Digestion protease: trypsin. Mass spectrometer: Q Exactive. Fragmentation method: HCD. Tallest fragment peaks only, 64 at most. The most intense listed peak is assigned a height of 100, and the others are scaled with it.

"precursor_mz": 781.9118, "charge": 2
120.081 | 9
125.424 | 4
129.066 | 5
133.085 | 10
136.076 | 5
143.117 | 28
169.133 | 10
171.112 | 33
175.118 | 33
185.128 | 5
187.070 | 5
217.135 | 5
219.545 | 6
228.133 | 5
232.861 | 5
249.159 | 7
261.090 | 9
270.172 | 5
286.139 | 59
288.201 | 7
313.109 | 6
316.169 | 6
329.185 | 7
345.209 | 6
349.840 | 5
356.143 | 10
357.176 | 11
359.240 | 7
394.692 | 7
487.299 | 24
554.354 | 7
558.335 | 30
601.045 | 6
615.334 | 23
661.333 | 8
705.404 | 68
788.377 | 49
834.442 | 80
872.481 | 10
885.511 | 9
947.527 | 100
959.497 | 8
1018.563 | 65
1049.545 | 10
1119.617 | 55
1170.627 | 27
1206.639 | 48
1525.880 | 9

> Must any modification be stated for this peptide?
No.

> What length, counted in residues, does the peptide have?
15 residues in total.

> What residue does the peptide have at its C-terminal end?
R, arginine.

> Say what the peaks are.
y1+ (175.118); y2+ (288.201); y3+ (359.240); y4+ (487.299); y5+ (558.335); y6+ (705.404); y7+ (834.442); y8+ (947.527); y9+ (1018.563); y10+ (1119.617); y11+ (1206.639); b2+ (171.112); b3+ (286.139); b4+ (357.176); a2+ (143.117); int(AL) (185.128); int(DA) (187.070); Imm-F (120.081)

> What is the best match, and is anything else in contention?
1. GLDASTALEFAQAIR (firm)

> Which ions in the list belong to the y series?
y1, y2, y3, y4, y5, y6, y7, y8, y9, y10 and y11.

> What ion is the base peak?
The peak at m/z 947.527 comes from y8+, that is, the last 8 residues (LEFAQAIR), charge 1+.

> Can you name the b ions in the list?
b2, b3 and b4.

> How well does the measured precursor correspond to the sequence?
Calculated m/z: 781.9123; error: -0.6 ppm.